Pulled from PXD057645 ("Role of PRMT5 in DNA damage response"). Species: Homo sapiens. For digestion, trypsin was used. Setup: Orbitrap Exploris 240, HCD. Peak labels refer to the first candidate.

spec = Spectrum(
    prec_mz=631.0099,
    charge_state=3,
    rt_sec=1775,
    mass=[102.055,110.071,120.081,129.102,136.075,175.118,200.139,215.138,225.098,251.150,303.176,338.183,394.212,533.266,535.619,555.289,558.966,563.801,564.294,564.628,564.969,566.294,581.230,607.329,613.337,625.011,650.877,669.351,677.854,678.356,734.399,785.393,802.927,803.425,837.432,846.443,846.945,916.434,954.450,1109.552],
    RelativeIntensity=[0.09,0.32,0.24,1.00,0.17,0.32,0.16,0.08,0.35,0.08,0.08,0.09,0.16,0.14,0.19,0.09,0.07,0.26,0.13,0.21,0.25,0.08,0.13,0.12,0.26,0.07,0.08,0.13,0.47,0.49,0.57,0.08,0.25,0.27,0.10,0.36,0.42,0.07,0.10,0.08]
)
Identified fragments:
ion	m/z
y(1) +R	175.118
y(6)²⁺	394.212
y(9)²⁺ +PLE	563.801
y(10)²⁺ +V	613.337
y(11)²⁺ +E	677.854
y(12)²⁺ +L	734.399
y(13)²⁺ +H	802.927
y(13)³⁺	535.619
y(14)²⁺ +S	846.443
y(14)³⁺	564.628
y(15)³⁺ +K	607.329
b(2) +AK	200.139
y(9)-NH3²⁺	555.289
y(14)-H2O²⁺	837.432
precursor-H2O³⁺	625.011
int SH	225.098
int HL	251.150
int SHL	338.183
imm E	102.055
imm H	110.071
y(11)²⁺ isotope	678.356
y(13)²⁺ isotope	803.425
y(14)²⁺ isotope	846.945
Candidate: AKSHLEVPLEENVNRR
Estimated confidence: 99%
Theoretical neutral mass: 1890.0072 Da; Cleavages seen: 9 of 15; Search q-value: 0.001; Protein's organism: Homo sapiens; Residues whose order the peaks leave open: P8-E10, E11-R15